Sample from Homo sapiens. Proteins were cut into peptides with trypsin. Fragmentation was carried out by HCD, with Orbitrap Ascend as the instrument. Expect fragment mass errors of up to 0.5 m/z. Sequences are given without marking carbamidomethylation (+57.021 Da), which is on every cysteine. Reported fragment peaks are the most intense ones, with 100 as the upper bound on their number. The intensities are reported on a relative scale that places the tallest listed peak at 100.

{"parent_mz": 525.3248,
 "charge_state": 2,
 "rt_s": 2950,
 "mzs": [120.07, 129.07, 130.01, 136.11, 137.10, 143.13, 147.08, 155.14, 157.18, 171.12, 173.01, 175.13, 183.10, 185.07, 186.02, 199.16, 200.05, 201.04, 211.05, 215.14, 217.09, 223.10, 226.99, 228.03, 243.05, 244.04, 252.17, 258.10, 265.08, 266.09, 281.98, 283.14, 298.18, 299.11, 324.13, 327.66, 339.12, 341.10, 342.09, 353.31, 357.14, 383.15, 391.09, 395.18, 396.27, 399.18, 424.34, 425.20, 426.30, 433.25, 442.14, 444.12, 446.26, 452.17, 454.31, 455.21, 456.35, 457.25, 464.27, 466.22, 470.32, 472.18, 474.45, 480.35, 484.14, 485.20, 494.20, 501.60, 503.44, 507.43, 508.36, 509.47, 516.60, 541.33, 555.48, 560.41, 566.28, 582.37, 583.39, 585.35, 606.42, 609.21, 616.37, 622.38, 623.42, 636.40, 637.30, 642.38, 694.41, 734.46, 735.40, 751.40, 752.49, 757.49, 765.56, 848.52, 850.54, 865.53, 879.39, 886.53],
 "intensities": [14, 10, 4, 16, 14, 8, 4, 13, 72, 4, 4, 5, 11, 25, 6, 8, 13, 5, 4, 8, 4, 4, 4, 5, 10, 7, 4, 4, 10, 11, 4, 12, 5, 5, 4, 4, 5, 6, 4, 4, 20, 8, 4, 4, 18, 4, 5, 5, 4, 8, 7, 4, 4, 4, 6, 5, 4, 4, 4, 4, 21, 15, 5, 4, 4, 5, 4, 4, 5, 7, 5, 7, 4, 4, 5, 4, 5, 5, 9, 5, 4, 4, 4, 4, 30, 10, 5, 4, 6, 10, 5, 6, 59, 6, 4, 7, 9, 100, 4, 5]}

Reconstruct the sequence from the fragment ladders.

A neutral mass of 1048.635 Da follows from the precursor at m/z 525.3248 with charge 2+.

y ladder (C-terminus first), start = water + proton (19.018):
y? 155.14: +136.12 = a stretch of undetermined residues
y? 283.14: +128.00 = K/Q
y? 396.27: +113.13 = L/I
y? 623.42: +227.15 = perhaps A + R, or K/Q + V, or L/I + N (order unknown)
y? 752.49: +129.07 = E
y? 865.53: +113.04 = L/I
Step from the final y ion to the whole peptide (MH+): 184.11 = perhaps A + L/I, or P + S (order unknown)

Stepping through the b ions from the N-terminus, beginning from a proton (1.007):
b2 185.07: +184.06 = perhaps A + L/I, or P + S (order unknown)
b3 298.18: +113.11 = L/I
b5 541.33: +243.15 = perhaps D + K/Q, or E + N, or G + W, or R + S (order unknown)

Given the precursor mass, the b ion at 541.33 and the y ion at 623.42 break bonds that are 114.10 apart: N
Given the precursor mass, the b ion at 541.33 and the y ion at 396.27 break bonds that are 113.05 apart: L/I

Together the steps give [184.06 Da]LENLL(K/Q)[136.12 Da], with each open stretch written as its mass. Any L could be I.

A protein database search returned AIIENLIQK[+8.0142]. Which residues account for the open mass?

184.06: AI, 184.121 by calculation
136.12: K[+8.0142], 136.109 by calculation
Total: 1048.637 Da calculated, 1048.635 Da from the precursor.

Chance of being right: 99%
Matched peaks:
155.14,y1
283.14,y2
396.27,y3
623.42,y5
752.49,y6
865.53,y7
433.25,y7++
185.07,b2
298.18,b3
541.33,b5
266.09,y2-NH3
606.42,y5-NH3
734.46,y6-H2O
848.52,y7-NH3
636.40,b6-H2O
157.18,a2